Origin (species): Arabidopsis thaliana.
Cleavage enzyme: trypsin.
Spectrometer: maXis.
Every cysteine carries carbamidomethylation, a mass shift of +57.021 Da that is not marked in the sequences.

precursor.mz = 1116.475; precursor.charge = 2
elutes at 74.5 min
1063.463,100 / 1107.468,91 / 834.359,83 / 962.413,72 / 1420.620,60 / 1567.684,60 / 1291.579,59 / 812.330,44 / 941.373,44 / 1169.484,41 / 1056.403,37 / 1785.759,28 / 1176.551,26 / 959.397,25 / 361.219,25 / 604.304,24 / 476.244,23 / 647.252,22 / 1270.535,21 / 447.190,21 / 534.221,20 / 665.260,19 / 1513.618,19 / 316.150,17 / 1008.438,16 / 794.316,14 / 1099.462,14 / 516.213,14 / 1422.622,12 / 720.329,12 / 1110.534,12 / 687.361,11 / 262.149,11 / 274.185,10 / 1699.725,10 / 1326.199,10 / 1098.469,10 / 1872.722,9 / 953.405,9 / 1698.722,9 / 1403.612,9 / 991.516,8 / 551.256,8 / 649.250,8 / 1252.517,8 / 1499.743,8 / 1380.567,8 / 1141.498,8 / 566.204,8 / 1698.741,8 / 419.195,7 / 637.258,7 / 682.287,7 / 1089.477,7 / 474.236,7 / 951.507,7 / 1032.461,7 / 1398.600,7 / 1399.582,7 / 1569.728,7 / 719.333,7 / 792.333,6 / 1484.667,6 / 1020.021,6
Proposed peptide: TDVMSMFEDLTQDDQDSVR
How sure: 0.99
Lower-ranked matches: none close
Modifications: none | Elemental formula: C90H142N24O38S2 | Theoretical neutral mass: 2230.9358 Da | Cleavages seen: 16 of 18 | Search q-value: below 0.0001
Peak assignments:
1063.463,100 (y9) / 1107.468,91 (prec-H2O++) / 834.359,83 (y7) / 962.413,72 (y8) / 1420.620,60 (y12) / 1567.684,60 (y13) / 1291.579,59 (y11) / 812.330,44 (b7) / 941.373,44 (b8) / 1169.484,41 (b10) / 1056.403,37 (b9) / 1785.759,28 (y15) / 1176.551,26 (y10) / 959.397,25 (?) / 361.219,25 (y3) / 604.304,24 (y5) / 476.244,23 (y4) / 647.252,22 (b6-H2O) / 1270.535,21 (b11) / 447.190,21 (b4) / 534.221,20 (b5) / 665.260,19 (b6) / 1513.618,19 (b13) / 316.150,17 (b3) / 1008.438,16 (y17++) / 794.316,14 (b7-H2O) / 1099.462,14 (?) / 516.213,14 (b5-H2O) / 1422.622,12 (?) / 720.329,12 (?) / 1110.534,12 (?) / 687.361,11 (?) / 262.149,11 (?) / 274.185,10 (y2) / 1699.725,10 (y14 iso1) / 1326.199,10 (?) / 1098.469,10 (?) / 1872.722,9 (?) / 953.405,9 (?) / 1698.722,9 (y14) / 1403.612,9 (?) / 991.516,8 (?) / 551.256,8 (?) / 649.250,8 (?) / 1252.517,8 (b11-H2O) / 1499.743,8 (?) / 1380.567,8 (b12-H2O) / 1141.498,8 (?) / 566.204,8 (?) / 1698.741,8 (?) / 419.195,7 (a4) / 637.258,7 (?) / 682.287,7 (?) / 1089.477,7 (?) / 474.236,7 (?) / 951.507,7 (?) / 1032.461,7 (?) / 1398.600,7 (b12) / 1399.582,7 (?) / 1569.728,7 (?) / 719.333,7 (y6) / 792.333,6 (?) / 1484.667,6 (?) / 1020.021,6 (?)